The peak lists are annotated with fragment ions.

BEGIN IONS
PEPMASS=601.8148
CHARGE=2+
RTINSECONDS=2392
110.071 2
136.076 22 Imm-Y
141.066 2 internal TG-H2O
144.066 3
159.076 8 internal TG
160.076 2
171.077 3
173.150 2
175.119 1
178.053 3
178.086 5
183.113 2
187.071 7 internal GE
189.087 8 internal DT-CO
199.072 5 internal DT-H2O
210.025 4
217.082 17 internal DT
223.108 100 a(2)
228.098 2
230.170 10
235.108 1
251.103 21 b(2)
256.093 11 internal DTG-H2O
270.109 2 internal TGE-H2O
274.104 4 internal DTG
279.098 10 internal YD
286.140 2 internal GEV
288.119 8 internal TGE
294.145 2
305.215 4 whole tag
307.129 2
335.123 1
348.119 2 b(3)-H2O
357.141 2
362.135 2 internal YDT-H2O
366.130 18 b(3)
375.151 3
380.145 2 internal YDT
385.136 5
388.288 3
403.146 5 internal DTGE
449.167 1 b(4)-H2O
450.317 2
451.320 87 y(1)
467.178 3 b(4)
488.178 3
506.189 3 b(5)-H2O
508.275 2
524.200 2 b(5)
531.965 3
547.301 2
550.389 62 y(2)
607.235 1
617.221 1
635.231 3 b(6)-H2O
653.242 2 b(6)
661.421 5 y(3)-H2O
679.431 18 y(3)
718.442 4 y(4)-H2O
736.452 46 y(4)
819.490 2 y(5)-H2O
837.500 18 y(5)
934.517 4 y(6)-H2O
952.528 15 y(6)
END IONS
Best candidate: SYDTGEVK[+304.2071]
Confidence in the match: 99%
Explained intensity: 88%
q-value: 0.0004
Species: Mus musculus

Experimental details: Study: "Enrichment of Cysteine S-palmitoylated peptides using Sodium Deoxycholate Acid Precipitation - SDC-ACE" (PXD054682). The study covers Acyrthosiphon pisum and Mus musculus. The study introduces SDC-ACE, an enrichment method for S-palmitoylated peptides based on their co-precipitation with sodium deoxycholate under acidic conditions. It is applied to mouse brain, to six mouse tissues compared by TMTpro labelling, and to brains of diabetic db/db mice versus wild type. Experimental condition: material: tissue membrane protein fraction (pooled TMT mix of six tissues); tmt channels: kidney, heart, brain, liver, brown adipose tissue, white adipose tissue (2 replicates each), tissue mixture; extract: SDC-ACE enriched de-palmitoylated peptides; method: TMTpro labelling, high pH RP fractionation, Orbitrap Exploris 480, HCD; fraction: high pH fraction 05. The sample was digested using trypsin. The fragments were produced by HCD.